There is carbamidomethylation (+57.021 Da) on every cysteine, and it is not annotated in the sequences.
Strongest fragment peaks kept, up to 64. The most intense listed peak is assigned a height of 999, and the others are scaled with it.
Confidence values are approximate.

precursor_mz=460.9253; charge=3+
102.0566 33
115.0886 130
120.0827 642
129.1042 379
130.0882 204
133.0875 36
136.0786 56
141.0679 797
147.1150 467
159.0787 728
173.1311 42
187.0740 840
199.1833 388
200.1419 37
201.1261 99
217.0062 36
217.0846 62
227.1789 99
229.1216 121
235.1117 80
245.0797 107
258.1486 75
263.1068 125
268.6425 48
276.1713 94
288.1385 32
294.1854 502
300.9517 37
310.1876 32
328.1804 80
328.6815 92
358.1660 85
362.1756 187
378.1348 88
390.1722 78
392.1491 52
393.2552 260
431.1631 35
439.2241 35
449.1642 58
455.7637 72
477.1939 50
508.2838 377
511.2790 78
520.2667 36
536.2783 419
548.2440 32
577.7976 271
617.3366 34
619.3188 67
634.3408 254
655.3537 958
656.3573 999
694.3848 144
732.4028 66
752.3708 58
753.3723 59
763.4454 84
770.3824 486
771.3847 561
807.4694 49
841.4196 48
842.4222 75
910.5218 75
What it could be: {"ILDEFKVPYEK": "99%"}
Modifications: none; Calculated mass: 1379.7337 Da; Mass error: +14.8 ppm; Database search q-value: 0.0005; Protein match: N5-carboxyaminoimidazole ribonucleotide mutase (purE, A0AAW8R801); Protein positions: 24-34; Taxon: Carnobacterium divergens
Fragment ions:
mz,ion
147.1150,y1
439.2241,y3
536.2783,y4
268.6425,y4++
763.4454,y6
910.5218,y7
455.7637,y7++
577.7976,y9++
634.3408,y10++
227.1789,b2
129.1042,y1-H2O
130.0882,y1-NH3
258.1486,y2-H2O
617.3366,y5-H2O
511.2790,y8-H2O++
199.1833,a2
358.1660,LDE internal
390.1722,PYE internal
392.1491,DEF internal
102.0566,imm(E)
120.0827,imm(F)
136.0786,imm(Y)

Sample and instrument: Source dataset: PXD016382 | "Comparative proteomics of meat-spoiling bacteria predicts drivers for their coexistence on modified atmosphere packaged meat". The sample: material: bacterial cells; medium: meat simulation medium; time: exponential growth phase. Digestion enzyme: trypsin. The peptide ions were fragmented by HCD; the mass spectrometer was Q Exactive HF-X.